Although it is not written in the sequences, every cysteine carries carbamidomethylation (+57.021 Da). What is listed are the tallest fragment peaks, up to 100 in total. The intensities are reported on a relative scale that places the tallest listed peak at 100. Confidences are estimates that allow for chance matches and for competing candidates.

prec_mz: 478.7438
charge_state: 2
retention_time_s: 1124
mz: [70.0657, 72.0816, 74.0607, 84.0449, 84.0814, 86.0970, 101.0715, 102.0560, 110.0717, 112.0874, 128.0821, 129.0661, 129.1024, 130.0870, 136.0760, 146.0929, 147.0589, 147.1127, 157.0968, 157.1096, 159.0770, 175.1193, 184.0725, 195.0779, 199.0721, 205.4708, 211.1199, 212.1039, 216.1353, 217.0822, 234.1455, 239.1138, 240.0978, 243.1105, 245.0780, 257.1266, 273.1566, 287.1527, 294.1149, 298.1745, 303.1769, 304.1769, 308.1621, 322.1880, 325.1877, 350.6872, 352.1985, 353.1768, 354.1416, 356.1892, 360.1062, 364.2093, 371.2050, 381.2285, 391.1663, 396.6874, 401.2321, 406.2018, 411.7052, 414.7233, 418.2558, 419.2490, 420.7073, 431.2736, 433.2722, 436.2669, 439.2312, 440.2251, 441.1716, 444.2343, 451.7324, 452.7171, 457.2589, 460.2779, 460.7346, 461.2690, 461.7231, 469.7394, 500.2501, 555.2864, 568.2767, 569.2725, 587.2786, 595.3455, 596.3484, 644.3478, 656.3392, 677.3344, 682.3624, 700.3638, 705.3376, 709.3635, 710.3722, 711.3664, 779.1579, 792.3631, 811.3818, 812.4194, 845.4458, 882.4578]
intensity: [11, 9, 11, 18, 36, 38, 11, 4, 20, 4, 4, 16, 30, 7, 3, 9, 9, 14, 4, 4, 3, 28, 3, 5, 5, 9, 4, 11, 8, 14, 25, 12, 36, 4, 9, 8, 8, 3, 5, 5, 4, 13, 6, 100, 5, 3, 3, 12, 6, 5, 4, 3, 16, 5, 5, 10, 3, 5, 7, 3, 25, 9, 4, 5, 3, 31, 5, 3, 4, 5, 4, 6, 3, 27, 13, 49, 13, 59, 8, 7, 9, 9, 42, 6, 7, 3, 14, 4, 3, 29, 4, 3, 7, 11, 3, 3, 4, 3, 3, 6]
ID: QQLSEHSK - high
Error: +0.8 ppm
Intensity explained: 44%
Source protein: Tight junction protein 2 (TJP2, Q9UDY2)
Ions assigned: immonium E-H2O = 84.0449; immonium K-NH3 = 84.0814; immonium L/I = 86.0970; a1 = 101.0715; immonium E = 102.0560; immonium H = 110.0717; y1-H2O = 129.1024; y1-NH3 = 130.0870; y1 = 147.1127; y2-H2O = 216.1353; y2 = 234.1455; b2-H2O = 239.1138; b2-NH3 = 240.0978; b2 = 257.1266; y6²⁺ = 350.6872; b3-H2O = 352.1985; b3-NH3 = 353.1768; internal-SEH = 354.1416; y3 = 371.2050; b7-H2O²⁺ = 396.6874; y7-NH3²⁺ = 406.2018; b4-H2O = 439.2312; internal-SEHS = 441.1716; prec-H2O²⁺ = 469.7394; y4 = 500.2501; b5-H2O = 568.2767; y5-H2O = 569.2725; y5 = 587.2786; y6-H2O = 682.3624; y6 = 700.3638; b6-H2O = 705.3376; b7-H2O = 792.3631; y7-NH3 = 811.3818

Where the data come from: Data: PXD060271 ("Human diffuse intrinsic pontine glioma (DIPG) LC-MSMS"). The sample is from Homo sapiens. The digesting enzyme was trypsin. The instrument in this experiment was Q Exactive HF; ions were fragmented by HCD.